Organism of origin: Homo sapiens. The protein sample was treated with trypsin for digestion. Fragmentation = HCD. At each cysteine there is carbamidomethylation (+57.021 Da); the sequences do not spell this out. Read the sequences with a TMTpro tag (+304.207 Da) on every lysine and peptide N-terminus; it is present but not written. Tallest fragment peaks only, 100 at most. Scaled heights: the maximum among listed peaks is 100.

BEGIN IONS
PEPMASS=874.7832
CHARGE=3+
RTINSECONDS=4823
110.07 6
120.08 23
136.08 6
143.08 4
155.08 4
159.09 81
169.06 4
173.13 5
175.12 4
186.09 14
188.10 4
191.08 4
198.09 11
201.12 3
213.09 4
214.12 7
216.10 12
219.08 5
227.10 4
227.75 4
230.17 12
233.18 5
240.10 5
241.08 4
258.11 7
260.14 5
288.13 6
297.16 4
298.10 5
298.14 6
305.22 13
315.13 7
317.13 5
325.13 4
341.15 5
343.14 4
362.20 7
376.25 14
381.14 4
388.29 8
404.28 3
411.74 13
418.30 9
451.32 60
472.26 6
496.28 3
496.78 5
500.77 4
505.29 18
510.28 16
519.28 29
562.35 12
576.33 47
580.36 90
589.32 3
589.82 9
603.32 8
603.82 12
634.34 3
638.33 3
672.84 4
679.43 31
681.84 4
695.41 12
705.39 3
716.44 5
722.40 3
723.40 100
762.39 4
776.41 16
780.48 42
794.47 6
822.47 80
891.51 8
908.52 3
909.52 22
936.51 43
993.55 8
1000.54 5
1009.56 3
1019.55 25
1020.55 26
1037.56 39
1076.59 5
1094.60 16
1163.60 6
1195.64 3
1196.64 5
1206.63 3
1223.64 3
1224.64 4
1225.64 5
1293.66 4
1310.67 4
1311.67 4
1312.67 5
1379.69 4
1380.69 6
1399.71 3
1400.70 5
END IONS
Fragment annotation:
| m/z | ion |
|---|---|
| 451.32 | y1 |
| 580.36 | y2 |
| 679.43 | y3 |
| 780.48 | y4 |
| 909.52 | y5 |
| 1094.60 | y7 |
| 1225.64 | y8 |
| 1312.67 | y9 |
| 1399.71 | y10 |
| 376.25 | b1 |
| 505.29 | b2 |
| 576.33 | b3 |
| 723.40 | b4 |
| 822.47 | b5 |
| 936.51 | b6 |
| 1037.56 | b7 |
| 1223.64 | b8 |
| 1310.67 | b9 |
| 562.35 | y2-H2O |
| 891.51 | y5-H2O |
| 1076.59 | y7-H2O |
| 705.39 | b4-H2O |
| 1019.55 | b7-H2O |
| 1379.69 | b10-H2O |
| 695.41 | a4 |
| 794.47 | a5 |
| 908.52 | a6 |
| 1009.56 | a7 |
| 1195.64 | a8 |
| 1311.67 | parent++ |
| 173.13 | int TV-CO |
| 186.09 | int GQ |
| 188.10 | int NT-CO |
| 191.08 | int SM-CO |
| 198.09 | int NT-H2O |
| 201.12 | int TV |
| 214.12 | int VN |
| 216.10 | int NT |
| 219.08 | int SM |
| 240.10 | int QE-H2O |
| 258.11 | int QE |
| 260.14 | int TW-CO |
| 288.13 | int TW |
| 315.13 | int GQE |
| 317.13 | int MGQ |
| 120.08 | F immonium |
| 159.09 | W immonium |
| 305.22 | intact tag |
| 1020.55 | b7-H2O isotope |
| 1224.64 | b8 isotope |
| 1380.69 | b10-H2O isotope |
| 1400.70 | y10 isotope |
Proposed sequence: AEAFVNTWSSMGQETVEK [very strong, 99%]
PTMs: only the fixed ones; Chemical formula: C103[13C]14H182N24[15N]4O37S; Monoisotopic mass: 2621.3292 Da; Error: -0.6 ppm; Matched intensity: 76%; Cleavages seen: 16 of 17; Source protein: COMM domain-containing protein 10 (COMMD10, Q9Y6G5); Protein's organism: Homo sapiens